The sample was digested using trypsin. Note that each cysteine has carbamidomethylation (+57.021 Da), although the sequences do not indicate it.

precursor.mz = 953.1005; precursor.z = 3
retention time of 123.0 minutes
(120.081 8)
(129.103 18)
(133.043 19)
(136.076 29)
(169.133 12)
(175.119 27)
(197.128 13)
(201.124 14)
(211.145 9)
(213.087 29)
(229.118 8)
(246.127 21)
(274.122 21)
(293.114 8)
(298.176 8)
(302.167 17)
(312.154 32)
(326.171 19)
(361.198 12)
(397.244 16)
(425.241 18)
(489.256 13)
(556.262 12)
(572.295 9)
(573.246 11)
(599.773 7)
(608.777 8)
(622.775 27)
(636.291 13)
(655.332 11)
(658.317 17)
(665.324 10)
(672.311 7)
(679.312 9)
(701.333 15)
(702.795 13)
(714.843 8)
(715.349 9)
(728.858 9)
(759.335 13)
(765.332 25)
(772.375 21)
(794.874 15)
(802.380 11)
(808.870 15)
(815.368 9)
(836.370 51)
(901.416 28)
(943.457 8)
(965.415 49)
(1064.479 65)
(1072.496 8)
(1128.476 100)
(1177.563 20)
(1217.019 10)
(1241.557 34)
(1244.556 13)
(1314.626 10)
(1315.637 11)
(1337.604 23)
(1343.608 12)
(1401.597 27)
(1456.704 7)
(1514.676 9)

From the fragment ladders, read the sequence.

Charge 3+ and m/z 953.1005 put the neutral mass of the precursor at 2856.280 Da.

y ladder (C-terminus first), start = water + proton (19.018):
y1 175.119: +156.101 = R
y2 361.198: +186.079 = W
y3 489.256: +128.058 = Q
y4 636.291: +147.035 = M(+15.99)
y5 765.332: +129.041 = E
y6 836.370: +71.038 = A
y7 965.415: +129.045 = E
y8 1128.476: +163.061 = Y
y9 1241.557: +113.081 = L/I
y10 1401.597: +160.040 = C(+57.02)
y11 1514.676: +113.079 = L/I
End of the y ladder to MH+: 1342.61 = a stretch of undetermined residues

With a proton (1.007) as the starting point, the b ladder from the N-terminus reads:
b2 197.128: +196.121 = possibly P + V (order not shown)
b3 312.154: +115.026 = D
b4 425.241: +113.087 = L/I
b6 655.332: +230.091 = possibly E + T, or M + V (order not shown)
b7 815.368: +160.036 = C(+57.02)
b8 943.457: +128.089 = K
b9 1072.496: +129.039 = E
b11 1244.556: +172.060 = possibly D + G (order not shown)
b12 1343.608: +99.052 = V
b13 1456.704: +113.096 = L/I

What the steps support is (196.121 Da)DL(230.091 Da)CKE(172.060 Da)VLCLYEAEM[Oxidation]QWR; they leave the rest open. L is written for L/I.

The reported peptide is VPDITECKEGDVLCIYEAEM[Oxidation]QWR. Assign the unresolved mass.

196.121 = VP (calculated 196.121)
230.091 = TE (calculated 230.090)
172.060 = GD (calculated 172.048)
The whole peptide comes to 2856.277 Da, against 2856.280 measured.

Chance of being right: 99%
Explained peaks: y8 1128.476, y8-CH4SO 1064.479, y6 836.370, y7 965.415, y9 1241.557, b3 312.154, int. PD 213.087, Y immonium 136.076, y7-CH4SO 901.416, y1 175.119, b11²⁺ 622.775, y10 1401.597, y5 765.332, int. LC-CO 246.127, y6-CH4SO 772.375, int. LC 274.122, y9-CH4SO 1177.563, int. PDI 326.171, C(cam) immonium 133.043, b4 425.241, a4 397.244, y5-CH4SO 701.333, b14²⁺ 808.870, int. DI-CO 201.124, b11 1244.556, y4 636.291, b2 197.128, y3 489.256, b12 1343.608, a2 169.133, y2 361.198, b10-H2O²⁺ 556.262, b6 655.332, y19²⁺ 1217.019, b7 815.368, y11 1514.676, b13²⁺ 728.858, y4-CH4SO 572.295, b9 1072.496, int. YE 293.114, int. DI 229.118, b8 943.457, b13 1456.704, b12²⁺ 672.311